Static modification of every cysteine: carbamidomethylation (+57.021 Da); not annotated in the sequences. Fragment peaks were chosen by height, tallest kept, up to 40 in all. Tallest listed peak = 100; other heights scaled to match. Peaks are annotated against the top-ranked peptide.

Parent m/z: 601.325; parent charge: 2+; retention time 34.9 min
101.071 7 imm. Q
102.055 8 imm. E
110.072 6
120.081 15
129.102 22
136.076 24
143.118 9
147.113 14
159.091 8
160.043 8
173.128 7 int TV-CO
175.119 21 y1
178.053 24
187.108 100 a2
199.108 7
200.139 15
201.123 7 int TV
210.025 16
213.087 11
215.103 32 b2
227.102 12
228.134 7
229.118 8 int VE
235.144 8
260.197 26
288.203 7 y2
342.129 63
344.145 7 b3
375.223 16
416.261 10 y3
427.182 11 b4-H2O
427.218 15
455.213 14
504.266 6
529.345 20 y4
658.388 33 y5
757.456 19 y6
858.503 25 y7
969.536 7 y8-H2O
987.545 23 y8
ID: DVETVELQLR (prob. 99%)
Modified residues: none
Formula: C51H88N14O19
Matched intensity: 50%
Bond coverage: 8 of 9
Precursor neutral mass: 1200.635 Da

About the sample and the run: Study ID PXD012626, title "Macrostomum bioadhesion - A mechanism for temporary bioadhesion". Taxonomy: Macrostomum lignano. Conditions of this sample: strain: DV1; material: adhesive footprints. Proteolytic enzyme: trypsin. The instrument in this experiment was Q Exactive; ions were fragmented by HCD.